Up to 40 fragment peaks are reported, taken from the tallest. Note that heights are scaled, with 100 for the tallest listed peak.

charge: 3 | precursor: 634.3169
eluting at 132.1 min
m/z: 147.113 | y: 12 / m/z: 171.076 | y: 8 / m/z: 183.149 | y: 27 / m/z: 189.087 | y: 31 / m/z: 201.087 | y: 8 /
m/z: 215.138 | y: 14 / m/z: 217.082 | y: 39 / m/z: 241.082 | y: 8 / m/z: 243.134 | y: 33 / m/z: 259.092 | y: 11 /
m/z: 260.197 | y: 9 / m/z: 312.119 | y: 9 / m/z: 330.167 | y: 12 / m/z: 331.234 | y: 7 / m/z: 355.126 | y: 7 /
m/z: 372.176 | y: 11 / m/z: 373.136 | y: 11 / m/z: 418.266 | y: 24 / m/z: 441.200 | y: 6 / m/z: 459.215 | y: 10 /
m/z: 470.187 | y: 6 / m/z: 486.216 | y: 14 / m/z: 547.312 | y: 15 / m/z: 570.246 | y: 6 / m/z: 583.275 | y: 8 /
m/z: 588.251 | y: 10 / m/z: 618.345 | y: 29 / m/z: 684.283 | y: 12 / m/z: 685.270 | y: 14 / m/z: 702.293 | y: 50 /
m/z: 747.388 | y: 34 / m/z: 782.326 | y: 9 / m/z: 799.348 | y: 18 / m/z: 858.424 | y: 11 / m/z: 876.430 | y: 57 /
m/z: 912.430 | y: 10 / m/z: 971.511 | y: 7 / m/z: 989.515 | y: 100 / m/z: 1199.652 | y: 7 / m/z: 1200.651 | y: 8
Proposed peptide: SELEENPILEEAESALK (99%)
Modifications: none
Elemental formula: C81H133N19O33
Matched intensity: 92%
Source protein: RNA polymerase sigma-54 factor (B9G79_14300, A0A1Z3NAZ2)
Protein's organism: Bdellovibrio bacteriovorus
Precursor neutral mass: 1899.929 Da
Order taken from the database: S1-E2
Assigned peaks: y1 (147.113) | y2 (260.197) | y3 (331.234) | y4 (418.266) | y5 (547.312) | y6 (618.345) | y7 (747.388) | y8 (876.430) | y9 (989.515) | y11 (1199.652) | b2 (217.082) | b3 (330.167) | b5 (588.251) | b6 (702.293) | b7 (799.348) | b8 (912.430) | y8-18 (858.424) | y9-18 (971.511) | b4-18 (441.200) | b5-18 (570.246) | b6-18 (684.283) | b6-17 (685.270) | b7-17 (782.326) | a2 (189.087) | internal EA (201.087) | internal EL-28 (215.138) | internal EE-18 (241.082) | internal EL (243.134) | internal EE (259.092) | internal EEN-18 (355.126) | internal ELE (372.176) | internal EEN (373.136) | internal EENP (470.187) | internal LEEN (486.216) | y11 iso1 (1200.651)

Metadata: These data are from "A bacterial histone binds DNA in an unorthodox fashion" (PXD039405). Experimental condition: organism: Bdellovibrio bacteriovorus; material: cells; extract: whole cell extract; method: Q Exactive, HCD, 120 min gradient. Proteins were cut into peptides with trypsin. Fragmentation technique: HCD.